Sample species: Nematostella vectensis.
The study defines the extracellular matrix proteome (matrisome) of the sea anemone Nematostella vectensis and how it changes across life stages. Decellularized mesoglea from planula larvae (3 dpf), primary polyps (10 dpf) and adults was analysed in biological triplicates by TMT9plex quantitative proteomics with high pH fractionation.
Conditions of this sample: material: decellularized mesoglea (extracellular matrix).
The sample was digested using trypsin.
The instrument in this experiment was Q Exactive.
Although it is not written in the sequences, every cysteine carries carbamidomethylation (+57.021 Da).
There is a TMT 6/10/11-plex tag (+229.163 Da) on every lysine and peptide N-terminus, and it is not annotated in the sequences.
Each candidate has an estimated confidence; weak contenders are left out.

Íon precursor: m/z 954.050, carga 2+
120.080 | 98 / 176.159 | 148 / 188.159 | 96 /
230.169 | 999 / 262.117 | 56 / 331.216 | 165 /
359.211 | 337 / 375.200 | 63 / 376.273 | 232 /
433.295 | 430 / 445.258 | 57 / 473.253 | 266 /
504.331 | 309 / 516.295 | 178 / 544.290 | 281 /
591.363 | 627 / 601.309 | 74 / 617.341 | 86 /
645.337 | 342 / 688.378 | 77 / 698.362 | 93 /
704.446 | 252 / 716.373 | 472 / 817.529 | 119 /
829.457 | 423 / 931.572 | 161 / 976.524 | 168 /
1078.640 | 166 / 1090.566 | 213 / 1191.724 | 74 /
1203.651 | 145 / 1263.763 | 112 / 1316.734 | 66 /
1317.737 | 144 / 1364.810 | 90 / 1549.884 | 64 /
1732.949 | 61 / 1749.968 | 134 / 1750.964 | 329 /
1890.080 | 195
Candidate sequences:
1. ENATALFNLISAGK (0.99)
Mods: only the fixed ones
Formula: C80[13C]8H145N19[15N]2O25
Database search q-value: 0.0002
Measured neutral mass: 1906.085 Da
Order not fixed by the main ion series: none
Marked peaks: whole tag 230.169; y4+ 591.363; b5+ 716.373; y2+ 433.295; b6+ 829.457; b4+ 645.337; b1+ 359.211; y3+ 504.331; b3+ 544.290; b2+ 473.253; y5+ 704.446; y1+ 376.273; b8+ 1090.566; a3+ 516.295; b7+ 976.524; y8+ 1078.640; a1+ 331.216; y7+ 931.572; b9+ 1203.651; y6+ 817.529; Imm-F 120.080; b5-H2O+ 698.362; a4+ 617.341; a5+ 688.378; y9+ 1191.724; b10+ 1316.734; internal-LFN 375.200; a2+ 445.258; internal-FN 262.117